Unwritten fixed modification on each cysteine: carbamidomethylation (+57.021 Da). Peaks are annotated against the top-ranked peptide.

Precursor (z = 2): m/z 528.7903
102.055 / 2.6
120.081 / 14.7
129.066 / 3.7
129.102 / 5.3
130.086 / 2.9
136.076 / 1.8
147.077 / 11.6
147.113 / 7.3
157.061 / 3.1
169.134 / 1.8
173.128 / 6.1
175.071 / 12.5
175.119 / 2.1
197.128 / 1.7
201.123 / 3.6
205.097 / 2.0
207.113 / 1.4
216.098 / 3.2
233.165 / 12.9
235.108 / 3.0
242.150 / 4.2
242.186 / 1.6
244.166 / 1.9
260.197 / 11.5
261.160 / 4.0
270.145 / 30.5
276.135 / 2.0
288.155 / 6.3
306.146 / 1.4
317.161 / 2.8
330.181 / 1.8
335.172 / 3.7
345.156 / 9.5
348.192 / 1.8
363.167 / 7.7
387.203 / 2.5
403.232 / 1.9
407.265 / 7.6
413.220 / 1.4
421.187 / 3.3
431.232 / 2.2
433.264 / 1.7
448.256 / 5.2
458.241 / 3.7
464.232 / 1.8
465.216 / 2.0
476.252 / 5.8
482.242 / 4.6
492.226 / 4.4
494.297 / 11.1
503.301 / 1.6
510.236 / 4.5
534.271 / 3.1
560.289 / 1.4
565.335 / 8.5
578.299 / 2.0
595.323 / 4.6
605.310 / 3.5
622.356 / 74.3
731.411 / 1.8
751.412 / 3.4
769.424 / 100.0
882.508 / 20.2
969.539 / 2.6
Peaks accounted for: 147.11 y1 +K, 260.20 y2 +L, 407.27 y3 +F, 494.30 y4 +S, 565.34 y5 +A, 622.36 y6 +G, 769.42 y7 +F, 882.51 y8 +L, 969.54 y9 +S, 175.07 b2 +SS, 288.16 b3 +L, 129.10 y1-H2O, 130.09 y1-NH3, 242.19 y2-H2O, 751.41 y7-H2O, 157.06 b2-H2O, 270.15 b3-H2O, 147.08 a2, 129.07 int GA, 173.13 int SL-CO, 201.12 int SL, 205.10 int FG, 207.11 int SF-CO, 216.10 int GAS, 233.17 int LF-CO, 235.11 int SF, 261.16 int LF, 276.14 int FGA, 306.15 int ASF, 330.18 int SLF-H2O, 348.19 int SLF, 363.17 int FGAS, 120.08 imm. F
Peptide: SSLFGASFLK [confident, 99%]
Calculated mass: 1055.5651 Da
Cleavages seen: 9 of 9
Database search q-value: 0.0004
Protein: Cytosol aminopeptidase domain-containing protein (g.27273, A0A1B6GLC1)
Location: 370-379
Measured neutral mass: 1055.566 Da
Termini: one end was not made by the enzyme

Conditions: Recorded for this sample: organism: Cuerna striata; material: spermatostyles (pooled from several males); extract: SDS-PAGE gel slice, in-gel tryptic digest; fraction: gel slice 3. Digestion was done with trypsin. The peptides were measured on Orbitrap Fusion Lumos.